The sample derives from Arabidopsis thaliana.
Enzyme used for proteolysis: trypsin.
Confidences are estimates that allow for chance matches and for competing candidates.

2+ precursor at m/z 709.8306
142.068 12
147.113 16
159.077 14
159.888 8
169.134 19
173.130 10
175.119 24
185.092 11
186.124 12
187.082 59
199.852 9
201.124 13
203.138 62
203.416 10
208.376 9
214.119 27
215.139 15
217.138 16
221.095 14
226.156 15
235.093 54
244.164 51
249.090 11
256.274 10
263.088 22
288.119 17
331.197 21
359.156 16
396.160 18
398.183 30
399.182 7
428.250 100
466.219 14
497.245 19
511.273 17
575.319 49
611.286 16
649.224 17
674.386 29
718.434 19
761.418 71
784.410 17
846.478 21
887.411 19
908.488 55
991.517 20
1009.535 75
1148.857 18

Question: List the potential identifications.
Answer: MMM[+15.9949]TFSVFPSPK
Reliability: very strong, 98%
Next best: nothing close

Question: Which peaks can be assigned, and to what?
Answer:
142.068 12 ?
147.113 16 y_1+
159.077 14 ?
159.888 8 ?
169.134 19 ?
173.130 10 ?
175.119 24 ?
185.092 11 PS internal
186.124 12 ?
187.082 59 ?
199.852 9 ?
201.124 13 ?
203.138 62 ?
203.416 10 ?
208.376 9 ?
214.119 27 ?
215.139 15 ?
217.138 16 ?
221.095 14 M[+15.9949]T-CO internal
226.156 15 y_2-H2O+
235.093 54 a_2+
244.164 51 y_2+
249.090 11 M[+15.9949]T internal
256.274 10 ?
263.088 22 b_2+
288.119 17 ?
331.197 21 y_3+
359.156 16 ?
396.160 18 M[+15.9949]TF internal
398.183 30 ?
399.182 7 ?
428.250 100 y_4+
466.219 14 ?
497.245 19 ?
511.273 17 ?
575.319 49 y_5+
611.286 16 ?
649.224 17 ?
674.386 29 y_6+
718.434 19 ?
761.418 71 y_7+
784.410 17 ?
846.478 21 ?
887.411 19 ?
908.488 55 y_8+
991.517 20 y_9-H2O+
1009.535 75 y_9+
1148.857 18 ?

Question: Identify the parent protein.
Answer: Tubulin beta-4 chain (TUBB4, P24636), residues 163 to 174 (not unique: other genes encoding it, 4).